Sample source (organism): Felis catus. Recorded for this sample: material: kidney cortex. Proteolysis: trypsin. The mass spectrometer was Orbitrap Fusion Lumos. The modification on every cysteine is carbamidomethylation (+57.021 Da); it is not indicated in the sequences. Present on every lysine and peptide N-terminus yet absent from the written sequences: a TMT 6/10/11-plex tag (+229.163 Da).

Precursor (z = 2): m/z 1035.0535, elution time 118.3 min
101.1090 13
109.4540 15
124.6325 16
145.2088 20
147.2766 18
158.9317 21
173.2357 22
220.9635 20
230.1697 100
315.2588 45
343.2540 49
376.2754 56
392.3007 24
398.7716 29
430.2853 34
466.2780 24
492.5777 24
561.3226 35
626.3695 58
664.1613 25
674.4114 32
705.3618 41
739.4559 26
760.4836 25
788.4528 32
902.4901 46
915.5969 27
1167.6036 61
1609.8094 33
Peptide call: ISMINNPSEDISYK
Assignment confidence: 0.99
Alternatives: nothing close
PTMs: only the fixed ones
Monoisotopic mass: 2068.0916 Da
Error: +0.4 ppm
Explained intensity: 59%
Source protein: UDP-glucose glycoprotein glucosyltransferase 1 (UGGT1, A0ABI7YAP5)
Protein positions: 793-806
Protein's organism: Felis catus
Precursor neutral mass: 2068.092 Da
Assignments: tag ion = 230.1697 | y8 = 1167.6036 | y3 = 626.3695 | y1 = 376.2754 | b1 = 343.2540 | b6 = 902.4901 | a1 = 315.2588 | b3 = 561.3226 | b2 = 430.2853 | b4 = 674.4114 | b5 = 788.4528 | y4 = 739.4559